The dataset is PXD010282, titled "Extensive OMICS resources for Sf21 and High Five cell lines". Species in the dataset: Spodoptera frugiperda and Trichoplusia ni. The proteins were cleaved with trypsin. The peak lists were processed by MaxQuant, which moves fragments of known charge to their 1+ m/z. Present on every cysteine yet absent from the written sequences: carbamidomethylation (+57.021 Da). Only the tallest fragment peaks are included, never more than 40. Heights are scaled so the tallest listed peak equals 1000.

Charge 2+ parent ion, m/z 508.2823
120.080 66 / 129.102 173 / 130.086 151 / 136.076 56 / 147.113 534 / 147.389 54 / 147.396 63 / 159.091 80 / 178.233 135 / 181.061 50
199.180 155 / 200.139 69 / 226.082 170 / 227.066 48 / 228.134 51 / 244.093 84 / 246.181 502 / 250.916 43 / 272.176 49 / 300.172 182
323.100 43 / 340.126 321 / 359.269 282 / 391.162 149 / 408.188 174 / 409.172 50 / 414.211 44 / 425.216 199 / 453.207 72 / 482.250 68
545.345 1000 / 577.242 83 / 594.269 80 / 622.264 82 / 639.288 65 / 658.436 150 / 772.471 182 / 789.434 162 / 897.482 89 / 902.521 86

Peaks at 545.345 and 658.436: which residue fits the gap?
Difference 113.091, in line with leucine or isoleucine (L/I) (residue mass 113.084).

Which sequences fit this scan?
ENNIWIVK (very high, 99%)

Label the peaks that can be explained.
147.113: y1 | 246.181: y2 | 359.269: y3 | 545.345: y4 | 658.436: y5 | 772.471: y6 | 244.093: b2 | 129.102: y1-H2O | 130.086: y1-NH3 | 226.082: b2-H2O | 227.066: b2-NH3 | 340.126: b3-H2O | 453.207: b4-H2O | 639.288: b5-H2O | 200.139: internal NI-CO | 228.134: internal NI | 272.176: internal IW-CO | 300.172: internal IW | 414.211: internal NIW | 159.091: imm. W